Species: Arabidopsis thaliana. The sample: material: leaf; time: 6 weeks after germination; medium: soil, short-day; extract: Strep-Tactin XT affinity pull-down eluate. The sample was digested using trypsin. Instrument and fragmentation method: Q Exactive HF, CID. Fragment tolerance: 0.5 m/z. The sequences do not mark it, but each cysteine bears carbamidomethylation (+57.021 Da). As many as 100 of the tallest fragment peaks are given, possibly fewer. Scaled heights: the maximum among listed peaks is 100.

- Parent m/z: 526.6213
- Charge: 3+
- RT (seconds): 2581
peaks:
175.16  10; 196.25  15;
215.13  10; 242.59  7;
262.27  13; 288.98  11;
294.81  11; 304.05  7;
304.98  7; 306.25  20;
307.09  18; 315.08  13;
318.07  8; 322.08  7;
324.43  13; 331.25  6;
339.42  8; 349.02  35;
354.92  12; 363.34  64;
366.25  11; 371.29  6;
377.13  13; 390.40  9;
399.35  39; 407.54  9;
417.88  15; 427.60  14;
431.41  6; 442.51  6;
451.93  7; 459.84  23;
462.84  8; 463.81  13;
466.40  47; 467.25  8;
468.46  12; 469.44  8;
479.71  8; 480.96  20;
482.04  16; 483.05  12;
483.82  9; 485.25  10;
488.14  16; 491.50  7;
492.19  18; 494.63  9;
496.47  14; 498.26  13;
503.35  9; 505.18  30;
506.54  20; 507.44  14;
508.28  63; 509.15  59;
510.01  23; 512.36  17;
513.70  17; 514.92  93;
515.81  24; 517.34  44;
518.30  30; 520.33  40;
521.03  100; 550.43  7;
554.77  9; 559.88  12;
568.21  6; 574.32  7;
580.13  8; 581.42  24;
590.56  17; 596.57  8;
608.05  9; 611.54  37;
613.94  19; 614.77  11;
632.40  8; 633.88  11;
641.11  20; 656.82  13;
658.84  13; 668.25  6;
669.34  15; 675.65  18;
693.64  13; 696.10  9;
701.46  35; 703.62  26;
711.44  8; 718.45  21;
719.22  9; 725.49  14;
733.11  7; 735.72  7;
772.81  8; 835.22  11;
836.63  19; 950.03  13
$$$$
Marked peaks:
175.16: y(1)
399.35: y(3)
590.56: b(11)++
633.88: b(12)++
466.40: b(4)-NH3
427.60: y(7)++ or b(8)++
725.49: y(13)++ or y(6)
521.03: precursor-H2O+++
467.25: b(4)-NH3 isotope
Interpretation: QLLKLGAENPDSHR [0.90]
Modifications: none
Elemental formula: C67H112N22O22
Residues the ladder does not order: Q1-D11